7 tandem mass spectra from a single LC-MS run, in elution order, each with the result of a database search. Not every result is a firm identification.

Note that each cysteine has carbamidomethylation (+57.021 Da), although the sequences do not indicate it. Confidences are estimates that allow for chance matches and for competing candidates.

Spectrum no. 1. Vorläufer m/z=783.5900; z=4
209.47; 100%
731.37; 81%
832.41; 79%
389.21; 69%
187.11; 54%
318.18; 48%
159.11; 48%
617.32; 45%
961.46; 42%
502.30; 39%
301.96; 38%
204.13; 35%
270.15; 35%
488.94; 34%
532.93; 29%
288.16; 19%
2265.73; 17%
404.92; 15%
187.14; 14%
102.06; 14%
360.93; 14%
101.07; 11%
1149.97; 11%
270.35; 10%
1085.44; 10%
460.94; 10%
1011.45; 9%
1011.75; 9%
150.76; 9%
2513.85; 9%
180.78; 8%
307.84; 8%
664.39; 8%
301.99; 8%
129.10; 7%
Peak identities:
mz,ion
204.13,y2 +GK
318.18,y3 +N
389.21,y4 +A
502.30,y5 +L
731.37,y7 +ND
832.41,y8 +T
961.46,y9 +E
187.11,b2 +VS
288.16,b3 +T
1085.44,b20(2+)
129.10,y1-H2O
270.15,b3-H2O
159.11,a2
101.07,immonium Q
102.06,immonium E
Peptide candidates:
1. VSTLTN(+0.98)GHSNGNHQM(+15.99)EDDSQETNDLANGK as its M+1 isotope | low, 40%
2. VSTLTNGHSN(+0.98)GNHQM(+15.99)EDDSQETNDLANGK as its M+1 isotope | very low, 35%
3. VSTLTNGHSNGN(+0.98)HQM(+15.99)EDDSQETNDLANGK as its M+1 isotope | very low, 5%
Precursor neutral mass: 3130.331 Da (M+1 peak)

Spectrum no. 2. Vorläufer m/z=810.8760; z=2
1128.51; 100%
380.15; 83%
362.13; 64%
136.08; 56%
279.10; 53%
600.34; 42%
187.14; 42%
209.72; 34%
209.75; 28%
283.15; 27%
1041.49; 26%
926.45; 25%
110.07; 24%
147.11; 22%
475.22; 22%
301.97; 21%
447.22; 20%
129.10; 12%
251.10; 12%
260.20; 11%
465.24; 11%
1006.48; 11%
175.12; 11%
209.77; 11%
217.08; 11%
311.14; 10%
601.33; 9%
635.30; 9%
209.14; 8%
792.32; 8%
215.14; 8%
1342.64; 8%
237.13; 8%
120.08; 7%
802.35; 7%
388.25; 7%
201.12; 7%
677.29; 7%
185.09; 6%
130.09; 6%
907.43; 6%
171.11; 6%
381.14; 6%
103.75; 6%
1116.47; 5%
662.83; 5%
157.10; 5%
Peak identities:
mz,ion
147.11,y1 +K
260.20,y2 +I
388.25,y3 +Q
600.34,y5 +PD
926.45,y8 +NPN(+0.98)
1041.49,y9 +D
1128.51,y10 +S
1342.64,y12 +TI
279.10,b2 +YD
380.15,b3 +T
129.10,y1-H2O
130.09,y1-NH3
662.83,y12-H2O(2+)
362.13,b3-H2O
475.22,b4-H2O
677.29,b6-H2O
792.32,b7-NH3
251.10,a2
802.35,p-NH3(2+)
187.14,internal TI-CO
201.12,internal IS
215.14,internal TI
217.08,internal DT
136.08,immonium Y
Peptide candidates:
1. YDTISDNPN(+0.98)PDQIK | medium, 65%
2. YDTISDN(+0.98)PNPDQIK | very low, 30%
Precursor neutral mass: 1619.737 Da

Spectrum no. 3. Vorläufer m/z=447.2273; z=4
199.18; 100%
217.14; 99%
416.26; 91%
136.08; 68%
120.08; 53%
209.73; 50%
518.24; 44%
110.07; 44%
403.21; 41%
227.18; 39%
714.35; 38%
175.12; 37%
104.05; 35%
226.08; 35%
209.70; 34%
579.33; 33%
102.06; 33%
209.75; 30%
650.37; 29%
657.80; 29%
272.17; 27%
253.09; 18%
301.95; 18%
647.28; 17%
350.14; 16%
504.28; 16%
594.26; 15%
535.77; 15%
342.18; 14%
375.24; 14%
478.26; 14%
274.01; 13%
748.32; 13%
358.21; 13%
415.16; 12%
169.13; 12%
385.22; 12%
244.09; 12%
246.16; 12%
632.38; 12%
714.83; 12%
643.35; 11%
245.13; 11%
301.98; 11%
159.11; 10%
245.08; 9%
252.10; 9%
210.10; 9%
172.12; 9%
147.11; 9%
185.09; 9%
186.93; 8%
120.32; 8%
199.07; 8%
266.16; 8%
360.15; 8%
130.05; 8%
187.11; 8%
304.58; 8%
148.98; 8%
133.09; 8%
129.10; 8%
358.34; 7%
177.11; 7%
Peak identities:
mz,ion
175.12,y1 +R
375.24,y3 +SI
504.28,y4 +E
632.38,y5 +K
385.22,y6(2+) +H
478.26,y8(2+) +GE
535.77,y9(2+) +D
657.80,y11(2+) +DE
714.35,y12(2+) +L
227.18,b2 +LI
358.21,b3 +M
199.18,a2
102.06,immonium E
104.05,immonium M
110.07,immonium H
Peptide candidates:
1. LIMLDEDGEHKESIR as its M+1 isotope | high, 99%
Modifications: none | Intensity explained: 31% | Precursor neutral mass: 1784.880 Da (M+1 peak) | Order not fixed by the main ion series: D5-E6, G8-E9, S13-I14

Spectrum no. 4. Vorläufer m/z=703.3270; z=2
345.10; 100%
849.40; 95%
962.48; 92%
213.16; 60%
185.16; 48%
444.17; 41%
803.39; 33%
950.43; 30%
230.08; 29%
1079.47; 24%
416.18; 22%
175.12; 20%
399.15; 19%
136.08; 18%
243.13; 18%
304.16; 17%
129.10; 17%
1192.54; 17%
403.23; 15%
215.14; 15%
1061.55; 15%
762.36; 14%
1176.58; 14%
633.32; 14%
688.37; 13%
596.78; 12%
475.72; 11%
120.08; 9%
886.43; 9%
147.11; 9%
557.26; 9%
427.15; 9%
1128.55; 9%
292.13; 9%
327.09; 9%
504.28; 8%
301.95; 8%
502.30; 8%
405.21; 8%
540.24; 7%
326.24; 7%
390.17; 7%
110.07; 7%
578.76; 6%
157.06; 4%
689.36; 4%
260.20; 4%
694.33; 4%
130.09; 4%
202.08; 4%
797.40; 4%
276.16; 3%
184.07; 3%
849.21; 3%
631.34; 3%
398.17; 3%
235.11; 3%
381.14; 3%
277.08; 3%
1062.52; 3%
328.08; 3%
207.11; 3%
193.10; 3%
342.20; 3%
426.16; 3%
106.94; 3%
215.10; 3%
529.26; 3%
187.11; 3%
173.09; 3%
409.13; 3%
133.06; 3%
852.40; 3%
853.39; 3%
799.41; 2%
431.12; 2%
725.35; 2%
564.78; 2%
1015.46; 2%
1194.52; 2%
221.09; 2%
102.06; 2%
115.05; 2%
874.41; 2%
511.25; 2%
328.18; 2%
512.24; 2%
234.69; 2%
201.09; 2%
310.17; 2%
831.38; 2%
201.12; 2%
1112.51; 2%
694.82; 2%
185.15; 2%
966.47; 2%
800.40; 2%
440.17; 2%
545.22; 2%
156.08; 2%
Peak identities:
mz,ion
175.12,y1 +R
304.16,y2 +E
405.21,y3 +T
504.28,y4 +V
633.32,y5 +E
762.36,y6 +E
849.40,y7 +S
962.48,y8 +I
1061.55,y9 +V
1176.58,y10 +D
230.08,b2 +NN(+0.98)
345.10,b3 +D
444.17,b4 +V
557.26,b5 +I
831.38,y7-H2O
327.09,b3-H2O
328.08,b3-NH3
426.16,b4-H2O
427.15,b4-NH3
540.24,b5-NH3
202.08,a2
416.18,a4
694.82,p-NH3(2+)
185.16,internal VI-CO
187.11,internal DV-CO
201.12,internal IS
213.16,internal VI
215.10,internal DV
102.06,immonium E
Peptide candidates:
1. NN(+0.98)DVISEEVTER | fairly high, 90%
2. N(+0.98)NDVISEEVTER | very low, 5%
Modifications: deamidation on N2 | Mass error: +1.8 ppm | Intensity explained: 59% | Precursor neutral mass: 1404.639 Da | Order not fixed by the main ion series: N1-N2

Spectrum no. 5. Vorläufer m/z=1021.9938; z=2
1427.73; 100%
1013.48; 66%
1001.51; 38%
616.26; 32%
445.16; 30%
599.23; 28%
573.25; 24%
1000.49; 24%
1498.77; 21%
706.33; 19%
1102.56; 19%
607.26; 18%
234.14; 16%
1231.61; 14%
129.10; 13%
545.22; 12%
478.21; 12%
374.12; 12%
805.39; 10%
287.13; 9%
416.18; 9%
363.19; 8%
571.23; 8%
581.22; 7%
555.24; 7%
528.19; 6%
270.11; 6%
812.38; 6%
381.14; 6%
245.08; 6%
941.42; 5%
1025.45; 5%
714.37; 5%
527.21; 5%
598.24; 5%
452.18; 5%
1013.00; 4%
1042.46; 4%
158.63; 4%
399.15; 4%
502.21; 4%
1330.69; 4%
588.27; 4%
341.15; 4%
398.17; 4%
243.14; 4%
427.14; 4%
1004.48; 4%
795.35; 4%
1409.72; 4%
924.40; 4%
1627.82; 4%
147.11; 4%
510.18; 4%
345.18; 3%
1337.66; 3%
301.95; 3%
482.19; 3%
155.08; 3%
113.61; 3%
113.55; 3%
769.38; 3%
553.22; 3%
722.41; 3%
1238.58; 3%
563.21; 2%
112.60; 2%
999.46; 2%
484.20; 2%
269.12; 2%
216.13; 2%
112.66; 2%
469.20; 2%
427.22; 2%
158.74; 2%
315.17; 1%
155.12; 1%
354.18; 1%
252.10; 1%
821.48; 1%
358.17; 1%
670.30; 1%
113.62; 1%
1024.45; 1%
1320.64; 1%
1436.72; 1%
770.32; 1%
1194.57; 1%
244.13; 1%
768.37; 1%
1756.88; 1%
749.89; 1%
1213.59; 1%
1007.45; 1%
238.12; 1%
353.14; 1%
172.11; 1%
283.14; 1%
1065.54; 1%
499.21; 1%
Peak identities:
mz,ion
147.11,y1 +K
234.14,y2 +S
363.19,y3 +E
478.21,y4 +D
607.26,y5 +E
706.33,y6 +V
805.39,y7 +V
1001.51,y9 +PV
1102.56,y10 +T
1231.61,y11 +E
1427.73,y13 +PV
714.37,y13(2+)
1498.77,y14 +A
749.89,y14(2+)
1627.82,y15 +E
172.11,b1 +(+43.01)-K
287.13,b2 +D
416.18,b3 +E
545.22,b4 +E
616.26,b5 +A
812.38,b7 +PV
941.42,b8 +E
1042.46,b9 +T
1238.58,b11 +PV
1337.66,b12 +V
1436.72,b13 +V
129.10,y1-H2O
216.13,y2-H2O
345.18,y3-H2O
1213.59,y11-H2O
1409.72,y13-H2O
269.12,b2-H2O
270.11,b2-NH3
398.17,b3-H2O
399.15,b3-NH3
527.21,b4-H2O
528.19,b4-NH3
598.24,b5-H2O
599.23,b5-NH3
795.35,b7-NH3
924.40,b8-NH3
1024.45,b9-H2O
1025.45,b9-NH3
1320.64,b12-NH3
588.27,a5
1013.48,p-NH3(2+)
245.08,internal DE
374.12,internal DEE
427.22,internal PVET
445.16,internal DEEA
Peptide candidates:
1. (+43.01)-KDEEAPVETPVVVEDESK | fairly high, 90%
Modifications: carbamylation on the N-terminus | Mass error: +1.9 ppm | Intensity explained: 77% | Source protein: Cytosolic calcium-binding protein 1 (CCaP1, Q9SXE9) | Protein positions: 82-99 | Precursor neutral mass: 2041.973 Da | Order not fixed by the main ion series: P6-V7, P10-V11

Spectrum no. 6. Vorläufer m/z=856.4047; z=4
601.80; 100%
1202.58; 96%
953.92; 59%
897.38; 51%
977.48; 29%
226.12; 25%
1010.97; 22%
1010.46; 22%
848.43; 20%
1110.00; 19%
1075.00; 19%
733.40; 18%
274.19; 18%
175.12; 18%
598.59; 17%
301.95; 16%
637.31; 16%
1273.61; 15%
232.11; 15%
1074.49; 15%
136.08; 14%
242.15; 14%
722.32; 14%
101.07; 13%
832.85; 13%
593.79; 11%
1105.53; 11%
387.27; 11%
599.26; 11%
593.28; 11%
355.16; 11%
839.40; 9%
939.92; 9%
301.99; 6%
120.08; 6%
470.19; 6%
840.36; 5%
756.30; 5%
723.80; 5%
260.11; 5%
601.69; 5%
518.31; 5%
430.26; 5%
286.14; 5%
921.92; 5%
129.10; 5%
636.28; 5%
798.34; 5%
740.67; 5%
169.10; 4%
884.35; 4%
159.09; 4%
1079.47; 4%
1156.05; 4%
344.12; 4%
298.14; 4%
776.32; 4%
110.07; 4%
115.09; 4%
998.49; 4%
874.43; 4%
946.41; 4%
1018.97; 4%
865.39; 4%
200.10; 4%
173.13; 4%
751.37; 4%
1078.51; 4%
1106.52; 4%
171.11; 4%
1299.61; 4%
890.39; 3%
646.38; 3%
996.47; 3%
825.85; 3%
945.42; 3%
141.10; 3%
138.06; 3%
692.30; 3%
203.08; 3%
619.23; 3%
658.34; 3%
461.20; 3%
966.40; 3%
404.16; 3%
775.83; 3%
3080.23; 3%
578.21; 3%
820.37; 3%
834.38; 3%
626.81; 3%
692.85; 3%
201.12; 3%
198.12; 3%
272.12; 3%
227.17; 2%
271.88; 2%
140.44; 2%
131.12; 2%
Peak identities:
mz,ion
175.12,y1 +R
274.19,y2 +V
387.27,y3 +I
518.31,y4 +M
646.38,y5 +Q
733.40,y6 +S
848.43,y7 +D
977.48,y8 +E
1105.53,y9 +Q
1202.58,y10 +P
601.80,y10(2+)
1273.61,y11 +A
637.31,y11(2+)
619.23,b5
756.30,b6 +H
884.35,b7 +Q
723.80,b12(2+)
832.85,b14(2+) +FA
897.38,b15(2+) +E
598.59,b15(3+)
953.92,b16(2+) +L
636.28,b16(3+)
1010.46,b17(2+) +L
1074.49,b18(2+) +Q
1110.00,b19(2+) +A
593.28,y10-NH3(2+)
141.10,internal AP-CO
169.10,internal AP
198.12,internal QP-CO
200.10,internal QA
226.12,internal QP
227.17,internal LL
232.11,internal QM-CO
242.15,internal LQ
260.11,internal QM
355.16,internal QPE
470.19,internal PQED
101.07,immonium Q
110.07,immonium H
120.08,immonium F
136.08,immonium Y
593.79,y10-NH3(2+)+i
Peptide candidates:
1. NM(+15.99)GYHHQPEHQAFAELLQAPQEDSQMIVR as its M+2 isotope | high, 98%
Modifications: oxidation on M2 | Intensity explained: 72% | Precursor neutral mass: 3421.590 Da (M+2 peak) | Order not fixed by the main ion series: N1-H5, P8-A12, F13-A14

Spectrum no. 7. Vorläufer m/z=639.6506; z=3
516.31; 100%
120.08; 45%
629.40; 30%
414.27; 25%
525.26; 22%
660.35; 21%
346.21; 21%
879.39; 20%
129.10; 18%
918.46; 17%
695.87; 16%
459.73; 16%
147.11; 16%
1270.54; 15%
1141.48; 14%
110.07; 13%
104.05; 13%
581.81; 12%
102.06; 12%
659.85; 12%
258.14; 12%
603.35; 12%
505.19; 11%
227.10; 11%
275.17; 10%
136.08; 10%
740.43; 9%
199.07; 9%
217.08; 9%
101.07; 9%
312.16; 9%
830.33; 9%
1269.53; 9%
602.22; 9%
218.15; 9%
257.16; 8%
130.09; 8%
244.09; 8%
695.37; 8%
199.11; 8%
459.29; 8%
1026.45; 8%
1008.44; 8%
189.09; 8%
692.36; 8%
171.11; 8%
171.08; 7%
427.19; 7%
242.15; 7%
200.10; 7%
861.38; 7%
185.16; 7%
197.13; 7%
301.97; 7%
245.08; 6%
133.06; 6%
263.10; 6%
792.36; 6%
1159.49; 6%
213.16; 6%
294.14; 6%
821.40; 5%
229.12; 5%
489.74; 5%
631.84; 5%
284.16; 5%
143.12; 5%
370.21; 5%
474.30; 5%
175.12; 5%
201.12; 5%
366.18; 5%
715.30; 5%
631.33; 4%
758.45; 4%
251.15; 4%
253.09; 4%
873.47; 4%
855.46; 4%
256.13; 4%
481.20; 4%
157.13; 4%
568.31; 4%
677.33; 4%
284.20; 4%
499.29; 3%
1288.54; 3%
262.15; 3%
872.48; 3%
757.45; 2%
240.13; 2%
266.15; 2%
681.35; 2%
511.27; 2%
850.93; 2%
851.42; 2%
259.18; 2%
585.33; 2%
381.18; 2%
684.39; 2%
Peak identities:
mz,ion
147.11,y1 +K
275.17,y2 +Q
346.21,y3 +A
459.29,y4 +L
516.31,y5 +G
629.40,y6 +I
757.45,y7 +Q
872.48,y8 +D
217.08,b2 +ES
1159.49,b10
821.40,b15(2+)
129.10,y1-H2O
130.09,y1-NH3
257.16,y2-H2O
258.14,y2-NH3
499.29,y5-NH3
740.43,y7-NH3
855.46,y8-NH3
199.07,b2-H2O
312.16,b3-H2O
427.19,b4-H2O
677.33,b6-H2O
792.36,b7-H2O
879.39,b8-H2O
1026.45,b9-H2O
1141.48,b10-H2O
1269.53,b11-H2O
1270.54,b11-NH3
102.06,a1
189.09,a2
143.12,internal IG-CO
171.11,internal IG
200.10,internal AQ
201.12,internal SI
229.12,internal ID
242.15,internal QI
244.09,internal DQ
251.15,internal LH
253.09,internal HD
263.10,internal FD
284.20,internal IGL
366.18,internal DLH
481.20,internal DLHD
101.07,immonium Q
110.07,immonium H
120.08,immonium F
758.45,y7+i
Peptide candidates:
1. ESIDLHDSFDQIGLAQK as its M+1 isotope | low, 55%
2. ESIDLHDSFDQ(+0.98)IGLAQK | very low, 30%
Precursor neutral mass: 1915.930 Da (M+1 peak)

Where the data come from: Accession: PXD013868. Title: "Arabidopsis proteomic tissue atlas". Species of origin: Arabidopsis thaliana. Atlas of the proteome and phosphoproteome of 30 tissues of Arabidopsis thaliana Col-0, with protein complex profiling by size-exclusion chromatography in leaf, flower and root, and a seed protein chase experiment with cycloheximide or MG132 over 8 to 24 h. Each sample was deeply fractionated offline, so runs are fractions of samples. The sample: strain: Columbia-0; genotype: wild type. Protein digestion was performed with trypsin. Instrument used: Q Exactive HF. Fragmentation used: HCD.